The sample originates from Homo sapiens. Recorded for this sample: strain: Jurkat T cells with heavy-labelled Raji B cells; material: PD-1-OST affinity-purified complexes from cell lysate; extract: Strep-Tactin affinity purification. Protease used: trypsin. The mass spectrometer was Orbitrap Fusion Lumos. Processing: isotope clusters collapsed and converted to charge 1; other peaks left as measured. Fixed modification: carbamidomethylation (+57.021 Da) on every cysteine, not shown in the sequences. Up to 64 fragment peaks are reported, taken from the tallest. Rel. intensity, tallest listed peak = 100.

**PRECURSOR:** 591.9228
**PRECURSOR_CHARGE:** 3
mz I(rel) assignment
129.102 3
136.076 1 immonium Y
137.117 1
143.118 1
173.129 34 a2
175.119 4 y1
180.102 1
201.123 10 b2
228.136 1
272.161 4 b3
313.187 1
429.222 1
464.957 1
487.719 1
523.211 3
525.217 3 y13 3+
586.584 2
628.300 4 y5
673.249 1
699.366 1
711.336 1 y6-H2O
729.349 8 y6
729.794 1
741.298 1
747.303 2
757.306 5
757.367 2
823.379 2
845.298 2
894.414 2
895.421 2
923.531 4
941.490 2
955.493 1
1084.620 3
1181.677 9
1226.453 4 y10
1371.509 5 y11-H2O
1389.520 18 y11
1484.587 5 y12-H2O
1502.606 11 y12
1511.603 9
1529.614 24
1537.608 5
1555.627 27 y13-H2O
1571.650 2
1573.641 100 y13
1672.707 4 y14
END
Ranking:
1. TVAIYSEQDTGQMHR, carrying a calcium ion in place of two protons (+37.947 Da) at an undetermined site: probable, 90%
Protein: Pyruvate carboxylase, mitochondrial (PC, P11498) | Taxon: Homo sapiens